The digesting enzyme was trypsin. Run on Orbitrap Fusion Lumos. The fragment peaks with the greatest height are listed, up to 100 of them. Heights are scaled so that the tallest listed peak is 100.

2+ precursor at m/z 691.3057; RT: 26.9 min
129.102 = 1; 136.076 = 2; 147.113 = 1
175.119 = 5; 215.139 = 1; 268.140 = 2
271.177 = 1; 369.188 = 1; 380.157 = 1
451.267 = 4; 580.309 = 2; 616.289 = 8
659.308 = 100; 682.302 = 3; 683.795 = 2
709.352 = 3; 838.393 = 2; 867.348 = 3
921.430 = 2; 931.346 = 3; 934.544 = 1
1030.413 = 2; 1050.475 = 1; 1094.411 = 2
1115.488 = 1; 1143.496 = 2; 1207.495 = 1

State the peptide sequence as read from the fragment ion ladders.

Precursor m/z 691.3057 at 2+ works out to 1380.597 Da neutral mass.

From a start of water plus a proton (19.018), the y ions read from the C-terminal end:
y1 175.119: +156.101 = R
y3 451.267: +276.148 = a mass that would fit L/I + Y
y4 580.309: +129.042 = E
y5 709.352: +129.043 = E
y6 838.393: +129.041 = E
Gap from the last y ion to MH+: 543.21 = an unread stretch

Take a proton (1.007) as the start and read the b series from the N-terminus:
b ion 268.140: +267.133 = an unread stretch
b ion 931.346: +663.206 = an unread stretch
b ion 1094.411: +163.065 = Y
b ion 1207.495: +113.084 = L/I
Gap between the last b ion and the whole peptide (MH+, less water): 156.10 = R

The complement of y 838.393 lies 276.08 from b 268.140: a mass that would fit E + M(+15.99)

These singly charged ions give only part of the sequence: [267.133 Da][276.08 Da]EEEYLR. L is written for L/I.

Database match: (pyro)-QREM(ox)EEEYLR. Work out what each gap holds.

267.133 = (pyro)-QR (calculated 267.133)
276.08 = EM(ox) (calculated 276.078)
Total: 1380.598 Da calculated, 1380.597 Da from the precursor.

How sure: 99%
Peak annotations:
y1 +R	175.119
y3 +YL	451.267
y4 +E	580.309
y5 +E	709.352
y6 +E	838.393
b2 +(pyro)-QR	268.140
b7	931.346
b8 +Y	1094.411
b9 +L	1207.495
y2-NH3	271.177
y7-CH4SO	921.430
y8-CH4SO	1050.475
b3-NH3	380.157
b7-CH4SO	867.348
b8-CH4SO	1030.413
b9-CH4SO	1143.496
a3	369.188
parent-CH4SO^2	659.308
parent-H2O^2	682.302
imm. Y	136.076